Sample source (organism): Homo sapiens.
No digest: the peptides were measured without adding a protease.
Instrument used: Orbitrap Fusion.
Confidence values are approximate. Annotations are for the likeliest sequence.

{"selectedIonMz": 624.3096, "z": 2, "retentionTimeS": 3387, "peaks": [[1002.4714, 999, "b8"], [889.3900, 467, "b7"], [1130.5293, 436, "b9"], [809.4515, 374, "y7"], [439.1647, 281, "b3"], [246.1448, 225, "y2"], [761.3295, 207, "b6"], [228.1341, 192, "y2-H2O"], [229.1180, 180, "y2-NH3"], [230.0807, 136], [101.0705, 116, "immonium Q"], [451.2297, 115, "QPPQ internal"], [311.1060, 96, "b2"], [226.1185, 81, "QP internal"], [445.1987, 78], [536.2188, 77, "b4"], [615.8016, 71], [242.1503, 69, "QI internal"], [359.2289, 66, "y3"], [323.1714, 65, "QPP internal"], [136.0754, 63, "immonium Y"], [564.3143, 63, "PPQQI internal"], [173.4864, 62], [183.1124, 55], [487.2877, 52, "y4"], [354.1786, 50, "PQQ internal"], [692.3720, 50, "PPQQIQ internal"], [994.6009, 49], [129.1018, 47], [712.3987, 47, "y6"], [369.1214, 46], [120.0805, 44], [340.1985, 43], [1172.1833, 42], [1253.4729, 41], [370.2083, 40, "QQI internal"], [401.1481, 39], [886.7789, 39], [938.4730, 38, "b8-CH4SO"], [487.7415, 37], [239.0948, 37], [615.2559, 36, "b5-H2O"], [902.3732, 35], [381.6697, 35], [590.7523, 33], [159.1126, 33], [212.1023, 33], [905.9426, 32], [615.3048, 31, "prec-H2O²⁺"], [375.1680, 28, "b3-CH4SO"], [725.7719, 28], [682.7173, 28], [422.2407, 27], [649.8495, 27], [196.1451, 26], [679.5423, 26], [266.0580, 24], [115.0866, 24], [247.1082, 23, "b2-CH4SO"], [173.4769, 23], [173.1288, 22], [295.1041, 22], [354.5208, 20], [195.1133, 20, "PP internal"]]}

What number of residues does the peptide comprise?
10 residues.

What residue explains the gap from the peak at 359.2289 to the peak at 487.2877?
The gap equals 128.0588 and corresponds to glutamine (Q), which has a residue mass of 128.0586.

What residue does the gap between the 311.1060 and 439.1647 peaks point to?
The gap comes to 128.0587. The residue that fits is glutamine (Q), residue mass 128.0586.

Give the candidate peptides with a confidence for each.
YM(ox)QPPQQIQV, firm, 99%

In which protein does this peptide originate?
R3H domain-containing protein 2 (R3HDM2, Q9Y2K5), residues 509 to 518.